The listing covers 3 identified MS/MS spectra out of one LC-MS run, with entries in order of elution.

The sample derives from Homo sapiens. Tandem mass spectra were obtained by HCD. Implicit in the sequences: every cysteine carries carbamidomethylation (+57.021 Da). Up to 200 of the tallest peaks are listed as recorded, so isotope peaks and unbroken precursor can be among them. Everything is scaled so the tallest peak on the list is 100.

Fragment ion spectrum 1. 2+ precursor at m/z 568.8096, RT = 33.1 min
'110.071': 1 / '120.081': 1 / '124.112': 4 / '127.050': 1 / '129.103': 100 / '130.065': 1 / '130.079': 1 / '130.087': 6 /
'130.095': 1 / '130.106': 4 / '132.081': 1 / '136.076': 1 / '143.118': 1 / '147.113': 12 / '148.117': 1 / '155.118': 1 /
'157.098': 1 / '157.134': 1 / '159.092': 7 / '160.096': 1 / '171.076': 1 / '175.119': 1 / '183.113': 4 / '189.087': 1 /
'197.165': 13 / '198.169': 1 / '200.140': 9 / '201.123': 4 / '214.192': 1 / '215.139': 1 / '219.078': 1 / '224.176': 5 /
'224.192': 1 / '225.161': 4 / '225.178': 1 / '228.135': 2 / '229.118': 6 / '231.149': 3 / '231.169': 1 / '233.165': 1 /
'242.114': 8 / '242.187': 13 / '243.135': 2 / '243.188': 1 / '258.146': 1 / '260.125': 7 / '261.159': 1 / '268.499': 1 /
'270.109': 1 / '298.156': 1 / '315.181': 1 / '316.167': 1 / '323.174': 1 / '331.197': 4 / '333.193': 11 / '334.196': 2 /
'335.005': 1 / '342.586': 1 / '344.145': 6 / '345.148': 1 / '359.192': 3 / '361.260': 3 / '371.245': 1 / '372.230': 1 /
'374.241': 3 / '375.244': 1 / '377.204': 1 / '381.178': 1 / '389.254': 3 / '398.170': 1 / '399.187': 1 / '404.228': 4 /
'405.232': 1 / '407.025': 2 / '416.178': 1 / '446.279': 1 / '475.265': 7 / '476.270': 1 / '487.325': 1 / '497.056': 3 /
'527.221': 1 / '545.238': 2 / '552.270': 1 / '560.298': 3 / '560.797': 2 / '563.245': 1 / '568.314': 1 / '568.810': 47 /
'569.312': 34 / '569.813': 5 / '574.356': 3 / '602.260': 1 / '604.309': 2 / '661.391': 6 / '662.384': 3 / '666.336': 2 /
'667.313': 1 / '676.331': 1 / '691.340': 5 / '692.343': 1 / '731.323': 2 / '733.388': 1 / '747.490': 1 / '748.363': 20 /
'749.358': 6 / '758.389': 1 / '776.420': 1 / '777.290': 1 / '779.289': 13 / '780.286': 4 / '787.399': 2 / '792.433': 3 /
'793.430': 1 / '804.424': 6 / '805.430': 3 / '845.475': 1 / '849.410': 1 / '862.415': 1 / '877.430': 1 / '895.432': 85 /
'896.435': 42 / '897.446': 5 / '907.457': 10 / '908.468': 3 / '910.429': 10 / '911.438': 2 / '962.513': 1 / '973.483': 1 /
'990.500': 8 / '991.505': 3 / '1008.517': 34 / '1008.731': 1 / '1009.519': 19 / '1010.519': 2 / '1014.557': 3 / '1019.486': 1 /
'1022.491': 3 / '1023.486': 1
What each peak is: 129.103: y1-H2O | 895.432: y8 | 568.810: precursor++ | 896.435: y8 13C | 1008.517: y9 | 569.312: precursor++ 13C | 748.363: y7 | 1009.519: y9 13C | 242.187: b2 | 147.113: y1 | 333.193: y2 | 990.500: b9 | 159.092: immonium W | 475.265: y4 | 130.087: y1-NH3 | 804.424: b8 | 897.446: y8 13C2 | 224.176: b2-H2O | 569.813: precursor++ 13C2 | 691.340: y6 | 404.228: y3 | 225.161: b2-NH3 | 991.505: b9 13C | 560.298: precursor-NH3++ | 805.430: b8 13C | 389.254: b3 | 361.260: a3 | 604.309: y5 | 1010.519: y9 13C2 | 787.399: b8-NH3 | 334.196: y2 13C | 560.797: precursor-NH3++ 13C | 371.245: b3-H2O | 446.279: b4 | 476.270: y4 13C | 233.165: internal IF-CO | 962.513: a9 | 214.192: a2 | 372.230: b3-NH3 | 243.188: b2 13C | 692.343: y6 13C | 733.388: b7 | 973.483: b9-NH3 | 316.167: y2-NH3 | 120.081: immonium F | 261.159: internal IF | 315.181: y2-H2O | 405.232: y3 13C | 148.117: y1 13C | 160.096: immonium W 13C | 225.178: b2-H2O 13C
Candidate peptides:
1. KIFGSEAAWK (prob. 99%)
Calculated mass: 1135.6026 Da; Error: +1.8 ppm; Share of listed intensity explained: 72%; Cleavages seen: 9 of 9

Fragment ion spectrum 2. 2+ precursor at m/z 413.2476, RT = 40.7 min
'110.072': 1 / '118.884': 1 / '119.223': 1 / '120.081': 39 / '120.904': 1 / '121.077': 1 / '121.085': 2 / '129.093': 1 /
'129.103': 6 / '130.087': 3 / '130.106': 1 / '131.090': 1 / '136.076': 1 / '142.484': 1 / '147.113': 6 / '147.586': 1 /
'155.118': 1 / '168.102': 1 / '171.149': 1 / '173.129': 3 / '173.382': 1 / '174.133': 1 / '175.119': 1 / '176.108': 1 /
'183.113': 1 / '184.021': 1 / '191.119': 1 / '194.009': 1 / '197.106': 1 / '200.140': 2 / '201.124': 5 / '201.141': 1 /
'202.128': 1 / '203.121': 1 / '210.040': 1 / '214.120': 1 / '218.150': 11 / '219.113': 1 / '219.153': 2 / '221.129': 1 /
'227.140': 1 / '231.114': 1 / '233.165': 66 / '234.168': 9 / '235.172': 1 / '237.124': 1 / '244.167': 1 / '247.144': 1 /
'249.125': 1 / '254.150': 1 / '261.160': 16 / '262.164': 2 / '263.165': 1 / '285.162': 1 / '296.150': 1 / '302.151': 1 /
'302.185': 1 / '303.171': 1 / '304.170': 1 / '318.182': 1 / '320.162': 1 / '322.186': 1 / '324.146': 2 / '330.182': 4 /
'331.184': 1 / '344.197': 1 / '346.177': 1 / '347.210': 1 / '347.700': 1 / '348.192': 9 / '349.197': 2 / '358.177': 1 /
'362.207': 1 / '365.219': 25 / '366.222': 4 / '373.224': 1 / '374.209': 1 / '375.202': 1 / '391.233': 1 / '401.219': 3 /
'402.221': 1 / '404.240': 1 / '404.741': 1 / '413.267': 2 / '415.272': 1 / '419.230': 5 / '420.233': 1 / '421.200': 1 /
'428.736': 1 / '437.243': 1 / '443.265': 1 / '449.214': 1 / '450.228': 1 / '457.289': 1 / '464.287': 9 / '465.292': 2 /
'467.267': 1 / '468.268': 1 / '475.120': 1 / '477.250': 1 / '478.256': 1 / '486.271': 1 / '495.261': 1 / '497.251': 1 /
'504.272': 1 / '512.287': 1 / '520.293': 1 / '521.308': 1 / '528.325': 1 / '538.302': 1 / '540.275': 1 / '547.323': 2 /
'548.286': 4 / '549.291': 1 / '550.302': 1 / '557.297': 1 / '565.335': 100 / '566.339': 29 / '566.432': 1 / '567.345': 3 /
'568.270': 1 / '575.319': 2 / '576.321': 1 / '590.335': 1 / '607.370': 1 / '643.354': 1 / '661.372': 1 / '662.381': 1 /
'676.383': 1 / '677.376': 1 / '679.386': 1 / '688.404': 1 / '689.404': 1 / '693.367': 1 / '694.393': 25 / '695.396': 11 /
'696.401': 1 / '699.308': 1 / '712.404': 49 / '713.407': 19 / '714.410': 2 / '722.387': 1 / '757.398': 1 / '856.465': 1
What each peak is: 565.335: y5 | 233.165: a2 | 712.404: y6 | 120.081: immonium F | 566.339: y5 13C | 365.219: y3 | 694.393: y6-H2O | 713.407: y6 13C | 261.160: b2 | 695.396: y6-H2O 13C | 218.150: y2 | 348.192: y3-NH3 | 464.287: y4 | 234.168: a2 13C | 129.103: y1-H2O | 147.113: y1 | 201.124: y2-NH3 | 419.230: internal TVFA | 366.222: y3 13C | 130.087: y1-NH3 | 567.345: y5 13C2 | 121.085: immonium F 13C | 465.292: y4 13C | 200.140: y2-H2O | 262.164: b2 13C | 714.410: y6 13C2 | 547.323: y5-H2O | 349.197: y3-NH3 13C | 219.153: y2 13C | 249.125: internal FT | 362.207: b3 | 420.233: internal TVFA 13C | 344.197: b3-H2O | 495.261: internal FTVF | 404.240: precursor-H2O++ | 696.401: y6-H2O 13C2 | 347.210: y3-H2O | 231.114: internal FT-H2O | 318.182: internal VFA | 219.113: internal FA | 191.119: internal FA-CO | 247.144: internal VF | 221.129: internal FT-CO | 661.372: b6-H2O | 404.741: precursor-H2O++ 13C | 443.265: b4-H2O | 679.386: b6 | 347.700: y6-H2O++ | 590.335: b5-H2O | 201.141: y2-H2O 13C | 202.128: y2-NH3 13C | 130.106: y1-H2O 13C | 662.381: b6-H2O 13C | 235.172: a2 13C2 | 263.165: b2 13C2 | 131.090: y1-NH3 13C
Candidate peptides:
1. IFTVFAK (prob. 99%)
Calculated mass: 824.4796 Da; Error: +1.2 ppm; Share of listed intensity explained: 90%; Cleavages seen: 6 of 6

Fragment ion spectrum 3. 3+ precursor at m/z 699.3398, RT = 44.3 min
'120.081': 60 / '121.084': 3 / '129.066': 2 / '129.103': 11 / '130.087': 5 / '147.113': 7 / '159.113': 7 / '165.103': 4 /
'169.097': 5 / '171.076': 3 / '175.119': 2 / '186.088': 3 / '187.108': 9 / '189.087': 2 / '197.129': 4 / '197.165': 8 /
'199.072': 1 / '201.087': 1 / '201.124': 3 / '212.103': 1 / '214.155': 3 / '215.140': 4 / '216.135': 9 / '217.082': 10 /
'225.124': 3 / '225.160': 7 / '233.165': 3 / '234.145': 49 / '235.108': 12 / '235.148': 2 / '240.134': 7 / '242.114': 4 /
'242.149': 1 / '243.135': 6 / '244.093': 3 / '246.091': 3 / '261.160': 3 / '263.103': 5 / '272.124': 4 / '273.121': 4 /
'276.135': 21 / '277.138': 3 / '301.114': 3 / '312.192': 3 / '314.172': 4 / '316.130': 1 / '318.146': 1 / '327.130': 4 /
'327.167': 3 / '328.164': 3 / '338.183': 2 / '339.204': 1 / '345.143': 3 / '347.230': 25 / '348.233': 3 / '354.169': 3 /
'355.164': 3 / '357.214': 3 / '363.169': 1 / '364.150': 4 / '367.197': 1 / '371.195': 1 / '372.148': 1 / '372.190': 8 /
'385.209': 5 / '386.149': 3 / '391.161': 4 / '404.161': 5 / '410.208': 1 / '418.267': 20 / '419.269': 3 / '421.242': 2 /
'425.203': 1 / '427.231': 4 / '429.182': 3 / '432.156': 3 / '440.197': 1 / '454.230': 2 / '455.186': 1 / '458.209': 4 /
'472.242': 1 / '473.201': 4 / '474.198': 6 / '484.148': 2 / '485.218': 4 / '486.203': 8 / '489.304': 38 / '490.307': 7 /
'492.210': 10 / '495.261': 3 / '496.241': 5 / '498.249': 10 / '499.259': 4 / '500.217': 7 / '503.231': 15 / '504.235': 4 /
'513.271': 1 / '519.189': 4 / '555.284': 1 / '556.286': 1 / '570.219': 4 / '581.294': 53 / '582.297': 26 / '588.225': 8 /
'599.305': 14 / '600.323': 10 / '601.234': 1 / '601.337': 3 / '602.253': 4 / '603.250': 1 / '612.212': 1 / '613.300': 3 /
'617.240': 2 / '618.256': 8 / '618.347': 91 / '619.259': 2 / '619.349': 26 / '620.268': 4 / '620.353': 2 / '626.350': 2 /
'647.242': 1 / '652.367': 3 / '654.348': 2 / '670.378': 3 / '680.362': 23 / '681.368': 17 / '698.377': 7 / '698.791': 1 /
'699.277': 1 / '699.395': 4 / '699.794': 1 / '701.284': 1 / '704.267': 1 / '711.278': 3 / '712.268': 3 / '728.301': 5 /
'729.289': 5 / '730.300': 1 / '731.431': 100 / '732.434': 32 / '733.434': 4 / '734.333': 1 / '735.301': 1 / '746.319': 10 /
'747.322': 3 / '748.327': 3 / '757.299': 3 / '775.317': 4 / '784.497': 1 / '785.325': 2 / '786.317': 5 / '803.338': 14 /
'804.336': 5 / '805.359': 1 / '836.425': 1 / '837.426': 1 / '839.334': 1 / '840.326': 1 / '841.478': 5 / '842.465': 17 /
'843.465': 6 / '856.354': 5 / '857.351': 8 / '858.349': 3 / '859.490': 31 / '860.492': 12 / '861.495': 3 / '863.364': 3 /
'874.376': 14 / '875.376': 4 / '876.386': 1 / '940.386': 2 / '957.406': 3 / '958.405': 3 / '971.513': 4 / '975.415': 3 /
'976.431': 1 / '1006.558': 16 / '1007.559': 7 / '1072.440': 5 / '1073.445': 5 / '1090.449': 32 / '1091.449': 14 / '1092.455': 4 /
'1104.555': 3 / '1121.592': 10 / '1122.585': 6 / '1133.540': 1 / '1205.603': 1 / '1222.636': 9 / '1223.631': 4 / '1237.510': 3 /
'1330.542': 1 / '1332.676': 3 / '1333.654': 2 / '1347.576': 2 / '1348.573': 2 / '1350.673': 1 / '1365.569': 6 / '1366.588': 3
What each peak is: 731.431: y7 | 618.347: y6 | 120.081: immonium F | 234.145: y2 | 489.304: y5 | 732.434: y7 13C | 1090.449: b11 | 859.490: y8 | 619.349: y6 13C | 347.230: y3 | 276.135: internal FQ | 418.267: y4 | 842.465: y8-NH3 | 1006.558: y9 | 503.231: b5 | 874.376: b9 | 803.338: b8 | 1091.449: b11 13C | 235.108: internal DF-CO | 860.492: y8 13C | 129.103: y1-H2O | 492.210: internal TDFQ | 1121.592: y10 | 217.082: internal TD | 746.319: b7 | 1222.636: y11 | 187.108: b2 | 216.135: y2-H2O | 857.351: b9-NH3 | 618.256: b6 | 486.203: b5-NH3 | 372.190: b4 | 240.134: b3-H2O | 147.113: y1 | 159.113: a2 | 1007.559: y9 13C | 490.307: y5 13C | 243.135: internal IE | 843.465: y8-NH3 13C | 1365.569: b13 | 729.289: b7-NH3 | 385.209: internal IEAA | 130.087: y1-NH3 | 1072.440: b11-H2O | 841.478: y8-H2O | 404.161: internal SANM | 786.317: b8-NH3 | 1073.445: b11-H2O 13C | 728.301: b7-H2O | 804.336: b8 13C | 263.103: internal DF | 169.097: b2-H2O | 391.161: internal DFQ | 364.150: internal TDF | 273.121: internal SAN | 1223.631: y11 13C | 314.172: internal IEA | 733.434: y7 13C2 | 875.376: b9 13C | 272.124: internal EAA | 504.235: b5 13C | 215.140: internal IE-CO | 1092.455: b11 13C2 | 485.218: b5-H2O | 419.269: y4 13C | 747.322: b7 13C | 186.088: internal AN | 121.084: immonium F 13C | 277.138: internal FQ 13C | 957.406: b10-H2O | 246.091: internal NM | 225.124: internal IE-H2O | 1332.676: y13-H2O | 345.143: internal GATD | 301.114: internal DQG | 975.415: b10 | 748.327: b7 13C2 | 1104.555: y10-NH3 | 861.495: y8 13C2 | 355.164: b4-NH3 | 357.214: y7-H2O++ | 244.093: internal DQ | 958.405: b10-H2O 13C | 858.349: b9-NH3 13C | 214.155: internal QI-CO | 432.156: internal ANMD | 1237.510: b12 | 201.124: y4-NH3++ | 348.233: y3 13C | 421.242: y8-H2O++ | 235.148: y2 13C | 189.087: internal TD-CO | 785.325: b8-H2O | 129.066: internal GA | 1347.576: b13-H2O | 1348.573: b13-H2O 13C | 619.259: b6 13C | 1333.654: y13-NH3 | 620.353: y6 13C2 | 242.149: internal QI | 201.087: internal EA | 876.386: b9 13C2 | 199.072: internal TD-H2O | 601.234: b6-NH3 | 371.195: internal QIE | 1205.603: y11-NH3
Candidate peptides:
1. VSANMDQGATDFQIEAAISK (prob. 99%)
Calculated mass: 2094.9892 Da; Error: +4.0 ppm; Share of listed intensity explained: 72%; Cleavages seen: 17 of 19